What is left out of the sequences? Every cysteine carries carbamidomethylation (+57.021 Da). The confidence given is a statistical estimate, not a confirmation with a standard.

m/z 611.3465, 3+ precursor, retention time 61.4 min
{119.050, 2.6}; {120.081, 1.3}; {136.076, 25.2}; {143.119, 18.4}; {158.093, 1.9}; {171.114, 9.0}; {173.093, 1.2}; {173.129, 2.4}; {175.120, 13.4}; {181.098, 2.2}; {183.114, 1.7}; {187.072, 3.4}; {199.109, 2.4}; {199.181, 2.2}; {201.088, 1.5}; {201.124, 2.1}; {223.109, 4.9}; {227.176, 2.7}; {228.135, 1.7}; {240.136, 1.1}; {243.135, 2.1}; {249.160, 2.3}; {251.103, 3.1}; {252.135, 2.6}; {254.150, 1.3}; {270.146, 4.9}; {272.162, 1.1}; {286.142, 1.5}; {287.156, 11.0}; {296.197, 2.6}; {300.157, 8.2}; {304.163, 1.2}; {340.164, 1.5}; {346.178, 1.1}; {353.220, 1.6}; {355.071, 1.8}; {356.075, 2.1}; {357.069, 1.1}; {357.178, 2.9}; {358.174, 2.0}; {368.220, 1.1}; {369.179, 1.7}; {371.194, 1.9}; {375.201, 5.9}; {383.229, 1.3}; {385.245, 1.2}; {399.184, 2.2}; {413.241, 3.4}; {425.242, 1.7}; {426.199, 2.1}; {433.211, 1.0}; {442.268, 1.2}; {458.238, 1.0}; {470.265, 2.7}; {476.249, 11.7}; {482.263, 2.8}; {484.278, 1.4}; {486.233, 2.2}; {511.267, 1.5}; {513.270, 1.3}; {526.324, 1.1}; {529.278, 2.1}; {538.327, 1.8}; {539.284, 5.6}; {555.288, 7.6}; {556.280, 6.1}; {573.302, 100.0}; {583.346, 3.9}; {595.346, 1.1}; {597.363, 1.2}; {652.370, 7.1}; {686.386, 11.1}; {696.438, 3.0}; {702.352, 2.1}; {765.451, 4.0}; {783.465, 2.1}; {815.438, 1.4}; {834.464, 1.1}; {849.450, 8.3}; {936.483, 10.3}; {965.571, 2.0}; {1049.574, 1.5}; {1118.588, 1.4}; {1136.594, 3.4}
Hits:
1. AVGEILLSLSYLPTAER (confidence 99%)
Calculated mass: 1831.0091 Da
Share of listed intensity explained: 83%
Assigned peaks:
immonium Y: 136.076
a2: 143.119
y1-17: 158.093
b2: 171.114
int. TA: 173.093
int. LS-28: 173.129
y1: 175.120
int. PT-18: 181.098
int. LS-18: 183.114
int. GE: 187.072
int. PT: 199.109
int. IL-28: 199.181
int. AE: 201.088
int. LS: 201.124
int. SY-28: 223.109
int. IL: 227.176
b3: 228.135
int. EI: 243.135
int. SY: 251.103
int. PTA-18: 252.135
int. PTA: 270.146
int. VGE: 286.142
y5^2: 287.156
int. GEI: 300.157
y2: 304.163
b4: 357.178
y3-17: 358.174
y3: 375.201
int. LPTA: 383.229
int. GEIL: 413.241
a5: 442.268
y4-18: 458.238
b5: 470.265
y4: 476.249
y5-18: 555.288
y5-17: 556.280
y5: 573.302
b6: 583.346
y6: 686.386
b7: 696.438
b8-18: 765.451
b8: 783.465
y7: 849.450
y8: 936.483
b10-18: 965.571
y9: 1049.574
y10-18: 1118.588
y10: 1136.594

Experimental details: Sample: Homo sapiens. Fragmentation mode: HCD.